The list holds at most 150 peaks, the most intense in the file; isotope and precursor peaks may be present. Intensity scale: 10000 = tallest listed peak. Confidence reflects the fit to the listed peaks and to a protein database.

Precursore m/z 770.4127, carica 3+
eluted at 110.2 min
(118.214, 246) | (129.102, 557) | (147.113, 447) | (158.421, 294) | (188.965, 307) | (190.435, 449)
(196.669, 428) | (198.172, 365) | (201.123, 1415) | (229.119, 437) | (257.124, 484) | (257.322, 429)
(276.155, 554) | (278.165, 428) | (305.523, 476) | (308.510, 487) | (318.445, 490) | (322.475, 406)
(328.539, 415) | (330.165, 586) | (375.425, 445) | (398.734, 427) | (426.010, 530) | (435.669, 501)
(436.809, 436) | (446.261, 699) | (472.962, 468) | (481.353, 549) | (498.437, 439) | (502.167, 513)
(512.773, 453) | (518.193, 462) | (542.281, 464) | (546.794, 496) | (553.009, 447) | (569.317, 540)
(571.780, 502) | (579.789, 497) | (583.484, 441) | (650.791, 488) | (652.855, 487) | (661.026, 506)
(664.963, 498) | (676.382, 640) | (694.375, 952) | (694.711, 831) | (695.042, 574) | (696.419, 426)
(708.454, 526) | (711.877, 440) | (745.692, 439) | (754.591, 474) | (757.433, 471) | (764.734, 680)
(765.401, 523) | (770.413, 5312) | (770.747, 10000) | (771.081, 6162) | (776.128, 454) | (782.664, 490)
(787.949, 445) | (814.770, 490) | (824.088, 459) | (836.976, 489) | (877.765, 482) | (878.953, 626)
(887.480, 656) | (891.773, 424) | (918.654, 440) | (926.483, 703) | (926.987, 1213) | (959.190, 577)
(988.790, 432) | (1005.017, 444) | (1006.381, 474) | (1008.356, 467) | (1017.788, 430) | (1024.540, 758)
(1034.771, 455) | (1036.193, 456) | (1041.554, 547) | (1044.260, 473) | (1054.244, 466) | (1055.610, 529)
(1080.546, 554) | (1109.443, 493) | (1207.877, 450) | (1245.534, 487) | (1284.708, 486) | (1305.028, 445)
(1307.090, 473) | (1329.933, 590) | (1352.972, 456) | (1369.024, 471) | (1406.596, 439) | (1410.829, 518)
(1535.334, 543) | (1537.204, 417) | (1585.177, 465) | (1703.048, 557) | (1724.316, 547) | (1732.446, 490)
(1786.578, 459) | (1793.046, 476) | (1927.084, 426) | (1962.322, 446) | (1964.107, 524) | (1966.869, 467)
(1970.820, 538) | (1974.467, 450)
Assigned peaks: 147.113 = y1 +K, 276.155 = y2 +E, 446.261 = y4 +GL, 887.480 = y8, 1024.540 = y9 +H, 512.773 = y9++, 569.317 = y10++ +L, 676.382 = y12++ +TL, 926.483 = y16++, 694.375 = y18+++ +TK, 229.119 = b2 +DI, 330.165 = b3 +T, 711.877 = b12++, 129.102 = y1-H2O, 201.123 = a2, 764.734 = p-NH3+++, 770.413 = p+++, 694.711 = y18+++ isotope, 695.042 = y18+++ 2nd isotope, 770.747 = p+++ isotope, 771.081 = p+++ 2nd isotope, 926.987 = y16++ isotope
Interpretation: DITKEELETLLHNEVVGLEK (99%)
Modifications: none; Monoisotopic mass: 2308.2162 Da; Backbone bonds with an ion: 10 of 19; From protein: RRM domain-containing protein (CHLRE_03g169150v5, A0A2K3DWY6); Observed mass: 2308.216 Da

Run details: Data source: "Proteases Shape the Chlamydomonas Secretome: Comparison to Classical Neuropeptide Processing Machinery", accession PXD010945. Source organism: Chlamydomonas reinhardtii. Experimental condition: material: soluble secretome of mating gametes; extract: SDS-PAGE gel slice, tryptic digest. enzyme=trypsin. Tandem mass spectra were obtained on Orbitrap Fusion.